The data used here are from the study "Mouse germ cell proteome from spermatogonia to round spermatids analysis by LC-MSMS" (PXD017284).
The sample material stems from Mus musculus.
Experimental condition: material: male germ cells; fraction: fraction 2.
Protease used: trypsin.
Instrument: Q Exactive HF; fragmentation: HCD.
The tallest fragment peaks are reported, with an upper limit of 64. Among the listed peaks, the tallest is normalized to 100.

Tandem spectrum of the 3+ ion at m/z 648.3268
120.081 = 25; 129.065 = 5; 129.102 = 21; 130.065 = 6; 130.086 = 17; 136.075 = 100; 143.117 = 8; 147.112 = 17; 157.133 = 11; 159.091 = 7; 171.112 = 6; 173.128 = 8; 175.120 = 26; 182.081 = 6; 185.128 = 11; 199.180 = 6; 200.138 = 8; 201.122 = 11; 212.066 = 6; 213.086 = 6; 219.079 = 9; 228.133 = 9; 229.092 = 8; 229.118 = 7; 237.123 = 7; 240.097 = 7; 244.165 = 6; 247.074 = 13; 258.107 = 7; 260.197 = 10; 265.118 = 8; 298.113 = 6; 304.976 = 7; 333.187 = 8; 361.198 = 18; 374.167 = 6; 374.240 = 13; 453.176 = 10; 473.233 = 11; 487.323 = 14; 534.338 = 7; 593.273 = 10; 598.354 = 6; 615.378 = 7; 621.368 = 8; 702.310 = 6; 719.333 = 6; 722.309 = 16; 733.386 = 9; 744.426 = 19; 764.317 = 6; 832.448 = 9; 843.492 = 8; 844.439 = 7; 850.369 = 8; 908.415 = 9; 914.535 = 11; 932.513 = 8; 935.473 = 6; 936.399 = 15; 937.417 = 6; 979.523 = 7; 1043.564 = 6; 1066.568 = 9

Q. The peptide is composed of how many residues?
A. 17 residues.

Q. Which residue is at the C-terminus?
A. Lysine (K)

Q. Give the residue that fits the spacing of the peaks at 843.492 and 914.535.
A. That is a gap of 71.043, so it matches alanine (A) (residue mass 71.037).

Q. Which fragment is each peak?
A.
147.112	y1
260.197	y2
374.240	y3
487.323	y4
244.165	y4(2+)
615.378	y5
744.426	y6
843.492	y7
914.535	y8
1043.564	y9
374.167	b4
473.233	b5
129.102	y1-H2O
130.086	y1-NH3
598.354	y5-NH3
719.333	b7-H2O
136.075	imm(Y)

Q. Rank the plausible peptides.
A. TTGNVYTYEAVEQLNIK
Reliability: 99%

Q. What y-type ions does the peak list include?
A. y1, y2, y3, y4, y5, y6, y7, y8 and y9.

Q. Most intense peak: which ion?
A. m/z 136.075, ion imm(Y), the immonium ion of tyrosine.